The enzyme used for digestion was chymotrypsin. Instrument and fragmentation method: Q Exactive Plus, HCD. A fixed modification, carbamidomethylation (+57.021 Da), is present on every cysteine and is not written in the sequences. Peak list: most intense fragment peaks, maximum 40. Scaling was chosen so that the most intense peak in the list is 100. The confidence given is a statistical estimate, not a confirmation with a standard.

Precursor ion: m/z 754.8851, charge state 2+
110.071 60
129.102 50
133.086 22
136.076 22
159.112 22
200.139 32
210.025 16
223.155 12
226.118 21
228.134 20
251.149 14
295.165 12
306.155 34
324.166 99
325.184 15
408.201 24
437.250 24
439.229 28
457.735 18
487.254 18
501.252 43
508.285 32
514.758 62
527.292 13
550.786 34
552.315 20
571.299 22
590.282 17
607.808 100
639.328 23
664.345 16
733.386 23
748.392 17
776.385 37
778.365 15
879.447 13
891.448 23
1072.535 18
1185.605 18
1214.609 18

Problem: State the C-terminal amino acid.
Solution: Tyrosine, written Y.

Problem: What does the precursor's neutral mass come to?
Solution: Mass (neutral) 1507.756 Da, computed as (m/z − 1.00728) × 2.

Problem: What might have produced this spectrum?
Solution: SVHIAMHPQVNIY
Certainty: very high, 99%

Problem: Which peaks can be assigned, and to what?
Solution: imm. H 110.071, imm. Y 136.076, a2 159.112, internal-QV-CO 200.139, internal-HI-CO 223.155, internal-PQ 226.118, internal-QV 228.134, internal-HI 251.149, y2 295.165, b3-H2O 306.155, b3 324.166, internal-PQV 325.184, b4 437.250, internal-PQVN 439.229, b9^2 501.252, b5 508.285, b10^2 550.786, internal-PQVNI 552.315, b11^2 607.808, b6 639.328, b12^2 664.345, y6 733.386, a7 748.392, b7 776.385, y10 1185.605, b11 1214.609

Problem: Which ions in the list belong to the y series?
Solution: y2, y6 and y10.

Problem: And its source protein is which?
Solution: Fascin (FSCN1, Q16658), residues 133 to 145.

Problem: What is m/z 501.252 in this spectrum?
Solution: m/z 501.252 is identified as b9^2, representing the first 9 residues (SVHIAMHPQ), charge 2+.

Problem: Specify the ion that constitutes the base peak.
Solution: The m/z 607.808 peak is b11^2, meaning the first 11 residues (SVHIAMHPQVN), charge 2+.